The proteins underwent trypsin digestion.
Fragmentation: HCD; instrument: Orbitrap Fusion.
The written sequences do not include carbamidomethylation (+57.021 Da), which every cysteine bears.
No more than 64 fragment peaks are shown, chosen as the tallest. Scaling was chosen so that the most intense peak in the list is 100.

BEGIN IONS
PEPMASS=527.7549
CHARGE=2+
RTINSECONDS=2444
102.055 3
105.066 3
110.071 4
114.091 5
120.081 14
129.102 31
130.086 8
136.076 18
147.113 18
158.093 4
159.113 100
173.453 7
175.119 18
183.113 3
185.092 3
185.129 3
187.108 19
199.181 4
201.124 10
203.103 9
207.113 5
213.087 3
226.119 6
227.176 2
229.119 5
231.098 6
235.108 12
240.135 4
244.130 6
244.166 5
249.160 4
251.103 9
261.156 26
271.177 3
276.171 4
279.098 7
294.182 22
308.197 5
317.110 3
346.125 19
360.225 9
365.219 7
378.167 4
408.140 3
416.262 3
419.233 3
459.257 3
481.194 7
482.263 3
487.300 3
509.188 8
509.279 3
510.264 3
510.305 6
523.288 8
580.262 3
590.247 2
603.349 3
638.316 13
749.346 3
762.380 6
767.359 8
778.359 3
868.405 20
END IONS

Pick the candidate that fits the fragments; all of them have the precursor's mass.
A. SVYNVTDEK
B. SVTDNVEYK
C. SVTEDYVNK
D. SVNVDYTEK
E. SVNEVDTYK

The answer is C. Counting the matched b and y ions gives 3 for A, 4 for B, 8 for C, 3 for D and 3 for E.

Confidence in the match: 0.99
Annotation: 102.055 (E immonium) | 129.102 (y1-H2O) | 130.086 (y1-NH3) | 136.076 (Y immonium) | 147.113 (y1) | 159.113 (a2) | 183.113 (int. VT-H2O) | 187.108 (b2) | 201.124 (int. VT) | 203.103 (int. TE-CO) | 213.087 (int. TE-H2O) | 231.098 (int. TE) | 244.130 (y2-NH3) | 251.103 (int. DY-CO) | 261.156 (y2) | 279.098 (int. DY) | 346.125 (int. TED) | 360.225 (y3) | 378.167 (int. DYV) | 408.140 (int. EDY) | 509.188 (int. TEDY) | 523.288 (y4) | 638.316 (y5) | 749.346 (y6-H2O) | 767.359 (y6) | 868.405 (y7)